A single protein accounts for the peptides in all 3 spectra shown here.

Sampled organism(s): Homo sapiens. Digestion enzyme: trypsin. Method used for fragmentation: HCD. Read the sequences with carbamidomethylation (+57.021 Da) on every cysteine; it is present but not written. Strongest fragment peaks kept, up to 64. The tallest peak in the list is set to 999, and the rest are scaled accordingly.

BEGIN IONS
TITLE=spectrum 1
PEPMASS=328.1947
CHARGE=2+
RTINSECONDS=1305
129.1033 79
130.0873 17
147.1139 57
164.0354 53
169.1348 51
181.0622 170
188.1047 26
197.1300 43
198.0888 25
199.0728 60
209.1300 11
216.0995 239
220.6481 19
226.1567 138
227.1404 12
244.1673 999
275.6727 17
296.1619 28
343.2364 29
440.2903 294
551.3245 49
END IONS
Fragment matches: 147.1139 [y1 +K]; 244.1673 [y2 +P]; 343.2364 [y3 +V]; 440.2903 [y4 +P]; 220.6481 [y4(2+)]; 216.0995 [b2 +SQ]; 129.1033 [y1-H2O]; 130.0873 [y1-NH3]; 226.1567 [y2-H2O]; 227.1404 [y2-NH3]; 551.3245 [y5-NH3]; 198.0888 [b2-H2O]; 199.0728 [b2-NH3]; 188.1047 [a2]; 169.1348 [internal-PV-CO]; 197.1300 [internal-PV]
Candidates:
#1 SQPVPK	secure

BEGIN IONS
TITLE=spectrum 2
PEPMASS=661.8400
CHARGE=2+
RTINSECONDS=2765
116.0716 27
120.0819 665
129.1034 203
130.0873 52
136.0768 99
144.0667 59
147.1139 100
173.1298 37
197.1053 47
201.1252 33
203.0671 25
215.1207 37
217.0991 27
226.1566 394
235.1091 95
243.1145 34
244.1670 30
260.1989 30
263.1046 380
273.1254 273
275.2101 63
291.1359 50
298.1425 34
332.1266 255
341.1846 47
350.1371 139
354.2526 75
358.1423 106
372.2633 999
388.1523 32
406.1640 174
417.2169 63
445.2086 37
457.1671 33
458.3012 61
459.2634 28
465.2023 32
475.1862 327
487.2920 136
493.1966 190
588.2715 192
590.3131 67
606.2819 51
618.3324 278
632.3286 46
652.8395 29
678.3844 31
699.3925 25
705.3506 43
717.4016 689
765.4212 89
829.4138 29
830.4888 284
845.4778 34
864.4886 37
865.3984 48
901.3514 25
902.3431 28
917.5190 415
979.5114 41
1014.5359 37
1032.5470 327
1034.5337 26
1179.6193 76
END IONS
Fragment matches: 147.1139 [y1 +K]; 275.2101 [y2 +K]; 372.2633 [y3 +P]; 487.2920 [y4 +D]; 618.3324 [y5 +M]; 717.4016 [y6 +V]; 830.4888 [y7 +I]; 917.5190 [y8 +S]; 459.2634 [y8(2+)]; 1032.5470 [y9 +D]; 1179.6193 [y10 +F]; 590.3131 [y10(2+)]; 144.0667 [b1 +[+42.0106]-T]; 291.1359 [b2 +F]; 406.1640 [b3 +D]; 493.1966 [b4 +S]; 606.2819 [b5 +I]; 705.3506 [b6 +V]; 129.1034 [y1-H2O]; 130.0873 [y1-NH3]; 354.2526 [y3-H2O]; 699.3925 [y6-H2O]; 1014.5359 [y9-H2O]; 273.1254 [b2-H2O]; 388.1523 [b3-H2O]; 475.1862 [b4-H2O]; 588.2715 [b5-H2O]; 116.0716 [a1]; 465.2023 [a4]; 652.8395 [prec-H2O(2+)]; 173.1298 [internal-SI-CO]; 201.1252 [internal-SI]; 203.0671 [internal-DS]; 226.1566 [internal-PK]; 235.1091 [internal-FD-CO]; 263.1046 [internal-FD]; 332.1266 [internal-FDS-H2O]; 341.1846 [internal-DPK]; 350.1371 [internal-FDS]; 120.0819 [imm(F)]
Candidates:
#1 [+42.0106]-TFDSIVMDPKK	secure

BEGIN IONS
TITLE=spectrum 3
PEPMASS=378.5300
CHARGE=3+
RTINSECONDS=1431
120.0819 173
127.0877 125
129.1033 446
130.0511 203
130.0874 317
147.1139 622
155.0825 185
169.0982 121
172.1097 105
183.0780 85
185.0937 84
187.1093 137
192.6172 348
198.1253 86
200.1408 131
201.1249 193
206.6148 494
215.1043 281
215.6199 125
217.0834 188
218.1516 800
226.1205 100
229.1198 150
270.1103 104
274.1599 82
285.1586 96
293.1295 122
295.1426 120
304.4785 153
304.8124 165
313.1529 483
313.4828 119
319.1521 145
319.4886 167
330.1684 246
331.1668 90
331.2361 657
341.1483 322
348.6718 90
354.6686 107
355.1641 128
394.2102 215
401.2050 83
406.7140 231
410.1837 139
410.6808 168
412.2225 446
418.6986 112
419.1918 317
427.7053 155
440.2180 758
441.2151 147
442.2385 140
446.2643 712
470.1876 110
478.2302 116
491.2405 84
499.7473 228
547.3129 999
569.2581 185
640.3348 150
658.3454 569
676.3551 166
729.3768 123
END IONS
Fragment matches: 147.1139 [y1 +K]; 218.1516 [y2 +A]; 331.2361 [y3 +L]; 446.2643 [y4 +D]; 547.3129 [y5 +T]; 274.1599 [y5(2+)]; 676.3551 [y6 +E]; 215.1043 [b2 +VD]; 129.1033 [y1-H2O]; 130.0874 [y1-NH3]; 200.1408 [y2-H2O]; 201.1249 [y2-NH3]; 658.3454 [y6-H2O]; 330.1684 [y6-NH3(2+)]; 729.3768 [y7-H2O]; 440.2180 [b5-H2O]; 569.2581 [b6-H2O]; 187.1093 [a2]; 217.0834 [internal-TD]; 229.1198 [internal-DL]; 401.2050 [internal-TDLA]
Candidates:
#1 VDATAETDLAK	secure

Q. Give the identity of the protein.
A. Protein disulfide-isomerase A4 (PDIA4, P13667).

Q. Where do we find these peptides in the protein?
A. VDATAETDLAK (235-245), SQPVPK (516-521), TFDSIVMDPKK (534-544).

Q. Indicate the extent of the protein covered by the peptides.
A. Residues covered: 28; residues in the protein: 645; coverage: 4%.